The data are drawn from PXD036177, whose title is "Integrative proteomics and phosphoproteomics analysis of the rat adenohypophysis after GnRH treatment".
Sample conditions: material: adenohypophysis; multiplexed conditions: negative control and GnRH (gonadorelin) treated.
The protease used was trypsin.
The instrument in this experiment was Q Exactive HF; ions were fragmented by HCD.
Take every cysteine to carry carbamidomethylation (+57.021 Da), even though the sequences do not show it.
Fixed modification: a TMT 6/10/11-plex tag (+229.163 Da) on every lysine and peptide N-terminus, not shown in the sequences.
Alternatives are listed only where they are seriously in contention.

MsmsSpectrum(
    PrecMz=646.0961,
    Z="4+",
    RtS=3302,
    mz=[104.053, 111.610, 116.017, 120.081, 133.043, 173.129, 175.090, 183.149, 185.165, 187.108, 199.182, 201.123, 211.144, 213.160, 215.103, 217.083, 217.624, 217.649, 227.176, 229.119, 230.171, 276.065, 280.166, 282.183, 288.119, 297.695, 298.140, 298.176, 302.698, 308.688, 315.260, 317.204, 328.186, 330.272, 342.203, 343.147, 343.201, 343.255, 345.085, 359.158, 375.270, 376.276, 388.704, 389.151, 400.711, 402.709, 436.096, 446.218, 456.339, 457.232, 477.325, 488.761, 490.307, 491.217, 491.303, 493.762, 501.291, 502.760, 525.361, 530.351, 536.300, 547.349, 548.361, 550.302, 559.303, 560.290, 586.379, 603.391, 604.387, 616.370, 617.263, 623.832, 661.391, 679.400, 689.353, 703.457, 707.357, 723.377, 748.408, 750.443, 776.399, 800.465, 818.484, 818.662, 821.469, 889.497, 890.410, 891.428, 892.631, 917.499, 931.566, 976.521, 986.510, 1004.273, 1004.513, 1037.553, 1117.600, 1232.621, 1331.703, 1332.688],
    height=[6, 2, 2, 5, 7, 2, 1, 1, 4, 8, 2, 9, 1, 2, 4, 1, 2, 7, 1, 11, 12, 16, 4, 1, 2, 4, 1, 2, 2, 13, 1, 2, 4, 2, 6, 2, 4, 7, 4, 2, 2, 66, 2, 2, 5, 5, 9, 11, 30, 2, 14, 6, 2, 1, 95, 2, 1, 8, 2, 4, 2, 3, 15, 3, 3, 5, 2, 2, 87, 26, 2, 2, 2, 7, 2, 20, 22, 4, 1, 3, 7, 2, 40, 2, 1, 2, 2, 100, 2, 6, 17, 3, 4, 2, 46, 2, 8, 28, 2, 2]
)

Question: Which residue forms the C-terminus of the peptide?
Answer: Lysine, K.

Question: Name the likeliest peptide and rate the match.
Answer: {"QDSFPISLEQAVTDAAMATK": "secure"}

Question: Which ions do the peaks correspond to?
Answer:
imm M: 104.05
imm F: 120.08
intact tag: 230.17
int. PIS-H2O: 280.17
int. TDA: 288.12
int. PIS: 298.18
int. TDAA: 359.16
y1: 376.28
int. DAAM: 389.15
y2: 477.33
y3-H2O: 530.35
y3: 548.36
b3: 560.29
y4-H2O: 661.39
y4: 679.40
b4-H2O: 689.35
b4: 707.36
y5: 750.44
y6: 821.47
a6: 889.50
b6: 917.50
b7-H2O: 986.51
b7: 1004.51
y8: 1037.55
b8: 1117.60
Further peaks fit a co-eluting peptide: LICCDILDVLDK (3+, m/z 645.70): b2 456.34, y2 491.30, y3 604.39, b3 616.37, y4 703.46, b4 776.40, y5 818.48, b5 891.43, y6 931.57, b8 1232.62